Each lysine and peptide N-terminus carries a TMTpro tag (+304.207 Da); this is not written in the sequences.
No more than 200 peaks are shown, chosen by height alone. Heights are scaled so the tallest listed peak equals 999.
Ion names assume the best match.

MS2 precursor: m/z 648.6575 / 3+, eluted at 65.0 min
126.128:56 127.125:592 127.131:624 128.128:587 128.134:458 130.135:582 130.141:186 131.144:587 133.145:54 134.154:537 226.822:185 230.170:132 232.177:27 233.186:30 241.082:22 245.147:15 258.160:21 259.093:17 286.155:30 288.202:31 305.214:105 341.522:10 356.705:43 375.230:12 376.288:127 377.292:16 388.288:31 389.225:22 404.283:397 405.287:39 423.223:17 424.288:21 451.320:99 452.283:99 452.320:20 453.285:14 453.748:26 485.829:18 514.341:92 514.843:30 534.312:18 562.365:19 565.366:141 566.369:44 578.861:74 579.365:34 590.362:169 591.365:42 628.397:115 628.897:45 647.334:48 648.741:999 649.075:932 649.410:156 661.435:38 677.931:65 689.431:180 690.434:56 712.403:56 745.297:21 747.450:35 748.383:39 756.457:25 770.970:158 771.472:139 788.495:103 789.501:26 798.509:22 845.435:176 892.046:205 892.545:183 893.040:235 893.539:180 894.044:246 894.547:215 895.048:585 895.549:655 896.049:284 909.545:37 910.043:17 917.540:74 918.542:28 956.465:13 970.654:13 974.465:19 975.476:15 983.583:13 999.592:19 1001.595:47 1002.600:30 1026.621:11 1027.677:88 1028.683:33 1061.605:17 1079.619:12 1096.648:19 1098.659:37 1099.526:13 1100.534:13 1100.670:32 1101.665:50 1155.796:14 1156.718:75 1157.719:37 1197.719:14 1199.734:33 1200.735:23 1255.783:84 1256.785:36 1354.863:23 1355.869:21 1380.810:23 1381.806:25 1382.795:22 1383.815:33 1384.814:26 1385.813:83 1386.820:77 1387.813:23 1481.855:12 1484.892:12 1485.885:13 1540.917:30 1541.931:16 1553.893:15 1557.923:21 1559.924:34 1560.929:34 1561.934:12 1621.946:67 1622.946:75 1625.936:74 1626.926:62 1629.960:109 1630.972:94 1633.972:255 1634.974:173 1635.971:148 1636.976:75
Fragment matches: 126.128: tag reporter, 127.125: tag reporter, 127.131: tag reporter, 128.128: tag reporter, 128.134: tag reporter, 130.135: tag reporter, 130.141: tag reporter, 131.144: tag reporter, 133.145: tag reporter, 134.154: tag reporter, 288.202: y2+, 305.214: cleaved tag, 423.223: y7++, 424.288: a1+, 452.283: b1+, 453.285: b1+ 13C, 565.366: b2+, 566.369: b2+ 13C, 712.403: b3+, 748.383: y6+, 845.435: y7+, 956.465: y8-H2O+, 1099.526: b6+, 1100.534: b6+ 13C
Candidate: FLM[+15.9949]EEEPTTEEIR, 90%
Mods: oxidation on M3; Theoretical neutral mass: 1942.9518 Da; Explained intensity: 33%; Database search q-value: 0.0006; Source protein: Elongation factor G 2 (fusA2, Q6MP77); Protein positions: 232-244; Precursor neutral mass: 1942.951 Da; Order taken from the database: T8-E11, I12-R13
Probably co-isolated: VWVVEGSKK/3 at m/z 648.74, with 451.320: y1+, 590.362: b2+, 689.431: b3+, 788.495: b4+, 917.540: b5+, 970.654: y3+, 1027.677: y4+, 1156.718: y5+, 1255.783: y6+

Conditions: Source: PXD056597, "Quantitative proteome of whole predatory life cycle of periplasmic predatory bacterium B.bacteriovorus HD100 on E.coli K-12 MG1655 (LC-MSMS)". Taxonomy: Bdellovibrio bacteriovorus HD100. The digestion used trypsin. The experiment used Orbitrap Fusion Lumos as its mass spectrometer.